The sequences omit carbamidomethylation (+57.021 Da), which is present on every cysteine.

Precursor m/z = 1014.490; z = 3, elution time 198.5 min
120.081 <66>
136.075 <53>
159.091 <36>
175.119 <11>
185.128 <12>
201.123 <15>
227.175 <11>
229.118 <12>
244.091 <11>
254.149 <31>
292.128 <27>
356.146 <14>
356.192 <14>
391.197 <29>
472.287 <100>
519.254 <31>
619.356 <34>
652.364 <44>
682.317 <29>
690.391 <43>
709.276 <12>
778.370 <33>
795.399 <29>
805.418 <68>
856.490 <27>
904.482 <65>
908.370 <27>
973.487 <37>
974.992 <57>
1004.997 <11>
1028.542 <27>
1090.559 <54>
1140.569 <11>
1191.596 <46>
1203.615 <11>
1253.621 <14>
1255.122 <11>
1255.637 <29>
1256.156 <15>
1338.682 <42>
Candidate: YQNLYIPSDFFDAQFTWVDAFPLSR picked at isotope +1 (confidence 90%)
Monoisotopic mass: 3039.4443 Da; Matched intensity: 63%; Bond coverage: 12 of 24; Protein match: Cell division cycle and apoptosis regulator protein 1 (CCAR1, Q8IX12); Residues: 385-409; Precursor neutral mass: 3040.448 Da (M+1 peak)
Annotated peaks: 472.287 = y4, 805.418 = y7, 120.081 = immonium F, 904.482 = y8, 1090.559 = y9, 136.075 = immonium Y, 690.391 = y6, 1338.682 = y11, 159.091 = immonium W, 619.356 = y5, 778.370 = b6-NH3, 519.254 = b4, 795.399 = b6, 391.197 = internal-NLY, 682.317 = b5, 292.128 = b2, 201.123 = internal-LS, 356.192 = internal-QNL, 709.276 = internal-PSDFFD, 175.119 = y1

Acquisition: Organism(s): Homo sapiens. Experimental condition: material: cells. Enzymatic digestion was performed using trypsin. How were the ions fragmented? By HCD.